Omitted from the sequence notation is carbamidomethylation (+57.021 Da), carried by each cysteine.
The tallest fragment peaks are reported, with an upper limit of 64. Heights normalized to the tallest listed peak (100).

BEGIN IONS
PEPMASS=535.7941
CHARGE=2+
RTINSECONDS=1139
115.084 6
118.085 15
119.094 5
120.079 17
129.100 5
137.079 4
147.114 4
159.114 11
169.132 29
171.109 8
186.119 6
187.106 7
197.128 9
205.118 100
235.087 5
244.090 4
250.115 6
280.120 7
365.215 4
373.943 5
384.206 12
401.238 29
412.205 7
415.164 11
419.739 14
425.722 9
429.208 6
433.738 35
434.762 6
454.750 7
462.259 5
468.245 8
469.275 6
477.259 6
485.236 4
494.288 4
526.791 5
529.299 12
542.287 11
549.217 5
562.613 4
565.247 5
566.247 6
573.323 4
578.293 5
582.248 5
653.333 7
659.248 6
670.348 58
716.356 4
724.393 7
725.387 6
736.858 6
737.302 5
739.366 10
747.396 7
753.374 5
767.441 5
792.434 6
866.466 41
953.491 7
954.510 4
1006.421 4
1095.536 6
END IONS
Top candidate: GKGGEIQPVSV
ID confidence: almost certain, 99%
Next best: none
Chemical formula: C46H79N13O16; Mass error: -2.9 ppm; Share of listed intensity explained: 59%; Bonds covered: 6 of 10; Protein match: 10 kDa heat shock protein, mitochondrial (HSPE1, P61604); Precursor neutral mass: 1069.574 Da; Peptide ends: one end was not made by the enzyme; Order taken from the database: G1-E5
Annotation:
ion	m/z
y2	205.118
b7	670.348
b9	866.466
b9(2+)	433.738
y4	401.238
internal-PV-CO	169.132
y1	118.085
b8(2+)	384.206
y5	529.299
b6	542.287
internal-PV	197.128
b10-H2O(2+)	468.245
b10	953.491
y2-H2O	187.106
b7-NH3	653.333
b5	429.208
b10(2+)	477.259
precursor-H2O(2+)	526.791
internal-GGE	244.090

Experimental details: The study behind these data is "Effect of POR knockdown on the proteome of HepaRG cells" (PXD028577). Species sampled: Homo sapiens. The sample: strain: HepaRG; material: differentiated HepaRG cells; genotype: vector control. The proteins were cleaved with trypsin. The instrument used was 6550 iFunnel Q-TOF LC/MS.